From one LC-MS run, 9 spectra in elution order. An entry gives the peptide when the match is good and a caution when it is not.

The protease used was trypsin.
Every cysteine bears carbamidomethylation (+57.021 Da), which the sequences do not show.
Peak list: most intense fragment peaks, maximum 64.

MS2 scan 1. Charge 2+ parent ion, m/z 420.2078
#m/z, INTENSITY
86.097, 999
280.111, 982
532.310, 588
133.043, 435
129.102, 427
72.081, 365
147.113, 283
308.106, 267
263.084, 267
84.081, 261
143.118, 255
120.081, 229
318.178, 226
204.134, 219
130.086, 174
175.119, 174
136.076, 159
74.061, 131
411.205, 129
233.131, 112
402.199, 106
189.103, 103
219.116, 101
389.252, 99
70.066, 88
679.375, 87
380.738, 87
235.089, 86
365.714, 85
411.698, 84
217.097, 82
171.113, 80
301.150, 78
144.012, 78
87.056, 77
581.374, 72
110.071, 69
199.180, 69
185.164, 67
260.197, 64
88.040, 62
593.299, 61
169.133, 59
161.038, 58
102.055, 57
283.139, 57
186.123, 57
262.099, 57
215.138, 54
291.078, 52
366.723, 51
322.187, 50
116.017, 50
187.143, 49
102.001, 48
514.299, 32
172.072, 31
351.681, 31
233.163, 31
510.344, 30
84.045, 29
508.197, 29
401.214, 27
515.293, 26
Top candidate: CFITNGK
ID confidence: 85%
Could also be: none
Theoretical neutral mass: 838.4007 Da
Ion assignments: 86.097 -> immonium L/I, 280.111 -> a2, 532.310 -> y5, 133.043 -> a1, 129.102 -> y1-H2O, 147.113 -> y1, 308.106 -> b2, 84.081 -> immonium K-NH3, 120.081 -> immonium F, 318.178 -> y3, 204.134 -> y2, 130.086 -> y1-NH3, 74.061 -> immonium T, 411.205 -> prec-H2O 2+, 402.199 -> y4-NH3, 679.375 -> y6, 411.698 -> prec-NH3 2+, 301.150 -> y3-NH3, 87.056 -> immonium N, 186.123 -> y2-H2O, 215.138 -> internal IT, 187.143 -> internal IT-CO, 514.299 -> y5-H2O, 172.072 -> internal NG, 401.214 -> y4-H2O

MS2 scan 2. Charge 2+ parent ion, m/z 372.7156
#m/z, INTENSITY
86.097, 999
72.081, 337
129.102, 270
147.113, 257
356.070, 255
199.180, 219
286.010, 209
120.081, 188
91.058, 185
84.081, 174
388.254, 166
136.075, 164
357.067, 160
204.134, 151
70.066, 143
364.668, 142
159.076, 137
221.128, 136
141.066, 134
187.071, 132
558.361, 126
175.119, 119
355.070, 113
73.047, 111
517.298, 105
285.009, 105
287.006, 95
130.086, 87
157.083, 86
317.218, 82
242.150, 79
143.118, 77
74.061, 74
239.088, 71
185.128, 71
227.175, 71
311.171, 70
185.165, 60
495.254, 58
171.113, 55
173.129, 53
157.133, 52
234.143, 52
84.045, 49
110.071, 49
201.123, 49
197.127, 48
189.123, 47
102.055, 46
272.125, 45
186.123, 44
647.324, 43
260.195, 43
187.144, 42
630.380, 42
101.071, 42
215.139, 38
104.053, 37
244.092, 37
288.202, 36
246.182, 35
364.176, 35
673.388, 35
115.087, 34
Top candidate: ADGLALGK
ID confidence: 98%
Could also be: none
Theoretical neutral mass: 743.4178 Da
Ion assignments: 86.097 -> immonium L/I, 129.102 -> y1-H2O, 147.113 -> y1, 84.081 -> immonium K-NH3, 388.254 -> y4, 204.134 -> y2, 159.076 -> a2, 187.071 -> b2, 558.361 -> y6, 130.086 -> y1-NH3, 317.218 -> y3, 242.150 -> internal GLA, 186.123 -> y2-H2O, 244.092 -> b3, 673.388 -> y7

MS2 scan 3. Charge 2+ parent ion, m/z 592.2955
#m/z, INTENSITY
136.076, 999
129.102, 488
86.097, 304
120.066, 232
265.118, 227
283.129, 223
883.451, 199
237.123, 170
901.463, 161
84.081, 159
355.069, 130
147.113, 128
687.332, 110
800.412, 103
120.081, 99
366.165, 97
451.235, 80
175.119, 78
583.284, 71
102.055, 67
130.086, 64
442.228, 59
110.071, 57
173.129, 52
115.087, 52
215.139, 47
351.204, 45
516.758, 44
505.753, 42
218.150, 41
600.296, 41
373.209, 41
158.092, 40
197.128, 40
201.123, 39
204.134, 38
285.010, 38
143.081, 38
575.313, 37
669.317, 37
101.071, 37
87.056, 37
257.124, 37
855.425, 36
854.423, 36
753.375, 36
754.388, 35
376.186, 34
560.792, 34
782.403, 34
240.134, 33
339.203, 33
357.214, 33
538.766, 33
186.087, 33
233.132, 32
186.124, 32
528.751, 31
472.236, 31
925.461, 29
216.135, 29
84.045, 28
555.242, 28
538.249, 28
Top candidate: no confident match

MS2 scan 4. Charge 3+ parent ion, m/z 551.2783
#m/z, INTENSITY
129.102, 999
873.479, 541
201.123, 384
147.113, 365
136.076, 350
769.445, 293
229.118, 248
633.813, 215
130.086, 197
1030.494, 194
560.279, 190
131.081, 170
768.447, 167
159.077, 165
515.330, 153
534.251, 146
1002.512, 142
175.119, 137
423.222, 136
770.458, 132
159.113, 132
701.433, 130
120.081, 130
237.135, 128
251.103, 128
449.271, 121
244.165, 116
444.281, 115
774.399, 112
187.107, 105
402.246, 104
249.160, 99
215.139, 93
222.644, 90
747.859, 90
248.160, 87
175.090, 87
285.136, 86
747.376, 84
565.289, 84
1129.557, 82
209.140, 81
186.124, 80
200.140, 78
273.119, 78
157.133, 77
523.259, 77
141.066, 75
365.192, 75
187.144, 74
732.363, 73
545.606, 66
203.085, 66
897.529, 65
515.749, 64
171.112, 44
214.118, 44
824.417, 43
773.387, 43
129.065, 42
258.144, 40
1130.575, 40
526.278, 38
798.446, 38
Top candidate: no peptide assigned

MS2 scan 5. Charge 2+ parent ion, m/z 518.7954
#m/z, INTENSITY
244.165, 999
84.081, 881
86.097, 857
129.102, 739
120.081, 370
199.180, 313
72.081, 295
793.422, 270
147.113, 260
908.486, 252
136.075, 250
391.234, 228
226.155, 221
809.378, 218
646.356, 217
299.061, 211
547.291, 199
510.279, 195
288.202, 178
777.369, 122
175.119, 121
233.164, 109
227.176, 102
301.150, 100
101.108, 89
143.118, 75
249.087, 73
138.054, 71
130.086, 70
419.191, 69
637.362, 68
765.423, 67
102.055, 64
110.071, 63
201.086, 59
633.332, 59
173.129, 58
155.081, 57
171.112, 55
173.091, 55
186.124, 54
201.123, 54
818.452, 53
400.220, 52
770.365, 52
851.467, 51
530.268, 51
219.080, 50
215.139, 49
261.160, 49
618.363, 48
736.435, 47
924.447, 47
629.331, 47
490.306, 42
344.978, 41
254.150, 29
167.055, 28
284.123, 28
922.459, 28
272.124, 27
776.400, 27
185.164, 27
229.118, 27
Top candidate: unassigned

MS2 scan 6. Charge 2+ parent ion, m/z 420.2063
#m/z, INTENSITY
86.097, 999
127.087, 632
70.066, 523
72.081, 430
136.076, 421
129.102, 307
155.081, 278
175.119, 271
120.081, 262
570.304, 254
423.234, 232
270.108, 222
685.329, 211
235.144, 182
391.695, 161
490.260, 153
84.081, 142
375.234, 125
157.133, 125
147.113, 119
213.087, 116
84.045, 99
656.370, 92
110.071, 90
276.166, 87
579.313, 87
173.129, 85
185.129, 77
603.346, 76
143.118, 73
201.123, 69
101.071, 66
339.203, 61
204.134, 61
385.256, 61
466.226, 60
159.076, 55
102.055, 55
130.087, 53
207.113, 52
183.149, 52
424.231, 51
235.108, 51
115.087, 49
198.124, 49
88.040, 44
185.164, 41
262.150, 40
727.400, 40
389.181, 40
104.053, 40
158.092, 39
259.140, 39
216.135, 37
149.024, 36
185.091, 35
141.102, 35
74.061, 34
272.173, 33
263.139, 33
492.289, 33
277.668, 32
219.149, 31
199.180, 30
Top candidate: GPDFFTR
ID confidence: 95%
Could also be: none
Theoretical neutral mass: 838.3974 Da
Ion assignments: 127.087 -> a2, 70.066 -> immonium P, 155.081 -> b2, 175.119 -> y1, 120.081 -> immonium F, 570.304 -> y4, 423.234 -> y3, 270.108 -> b3, 685.329 -> y5, 391.695 -> y6 2+, 276.166 -> y2, 88.040 -> immonium D, 158.092 -> y1-NH3, 259.140 -> y2-NH3, 74.061 -> immonium T

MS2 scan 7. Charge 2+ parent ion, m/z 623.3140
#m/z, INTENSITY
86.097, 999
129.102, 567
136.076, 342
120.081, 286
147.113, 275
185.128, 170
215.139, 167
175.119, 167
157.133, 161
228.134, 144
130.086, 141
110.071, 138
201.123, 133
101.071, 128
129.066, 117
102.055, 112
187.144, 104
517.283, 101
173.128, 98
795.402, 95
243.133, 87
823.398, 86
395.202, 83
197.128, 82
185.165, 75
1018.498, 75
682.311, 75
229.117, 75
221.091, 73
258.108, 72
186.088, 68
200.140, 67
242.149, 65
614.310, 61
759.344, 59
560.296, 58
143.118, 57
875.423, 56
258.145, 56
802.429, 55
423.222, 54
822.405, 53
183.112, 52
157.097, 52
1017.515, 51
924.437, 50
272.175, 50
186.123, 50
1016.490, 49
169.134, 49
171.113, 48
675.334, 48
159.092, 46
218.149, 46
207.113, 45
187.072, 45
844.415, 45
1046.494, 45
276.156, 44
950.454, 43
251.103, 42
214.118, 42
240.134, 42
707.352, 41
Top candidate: no peptide assigned

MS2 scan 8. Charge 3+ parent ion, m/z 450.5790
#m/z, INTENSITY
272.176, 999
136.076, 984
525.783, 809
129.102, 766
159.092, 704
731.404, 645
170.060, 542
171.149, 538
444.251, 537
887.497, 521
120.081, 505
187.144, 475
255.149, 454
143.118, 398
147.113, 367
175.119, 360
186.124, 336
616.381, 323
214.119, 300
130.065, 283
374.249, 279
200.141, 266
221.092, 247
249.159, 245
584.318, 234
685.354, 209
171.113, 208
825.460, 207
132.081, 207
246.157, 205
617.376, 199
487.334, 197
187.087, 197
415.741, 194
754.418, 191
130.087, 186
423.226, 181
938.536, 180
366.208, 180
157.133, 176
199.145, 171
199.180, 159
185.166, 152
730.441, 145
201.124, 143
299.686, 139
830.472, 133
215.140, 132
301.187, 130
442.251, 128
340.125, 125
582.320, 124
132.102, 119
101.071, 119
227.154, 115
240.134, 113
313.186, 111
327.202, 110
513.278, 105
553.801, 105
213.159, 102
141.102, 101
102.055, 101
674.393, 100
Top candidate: WLIAVTDFQTR
ID confidence: 30%
Could also be: none
Ion assignments: 272.176 -> a2, 525.783 -> y9 2+, 159.092 -> immonium W, 120.081 -> immonium F, 175.119 -> y1, 582.320 -> y10 2+, 101.071 -> immonium Q

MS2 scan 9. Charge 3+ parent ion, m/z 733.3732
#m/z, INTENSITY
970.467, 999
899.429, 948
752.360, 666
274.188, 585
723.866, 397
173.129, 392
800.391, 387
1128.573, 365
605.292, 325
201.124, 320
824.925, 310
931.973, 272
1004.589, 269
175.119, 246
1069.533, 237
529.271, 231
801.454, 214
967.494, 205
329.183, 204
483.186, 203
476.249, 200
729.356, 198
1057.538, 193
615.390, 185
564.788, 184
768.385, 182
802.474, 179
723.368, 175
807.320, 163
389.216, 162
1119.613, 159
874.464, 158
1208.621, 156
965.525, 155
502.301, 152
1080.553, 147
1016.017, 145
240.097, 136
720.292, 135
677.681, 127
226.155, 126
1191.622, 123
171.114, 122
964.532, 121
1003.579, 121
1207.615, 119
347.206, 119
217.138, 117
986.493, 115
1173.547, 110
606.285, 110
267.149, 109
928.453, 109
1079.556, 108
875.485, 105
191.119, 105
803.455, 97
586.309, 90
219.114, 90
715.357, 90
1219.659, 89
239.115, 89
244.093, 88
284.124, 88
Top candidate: none found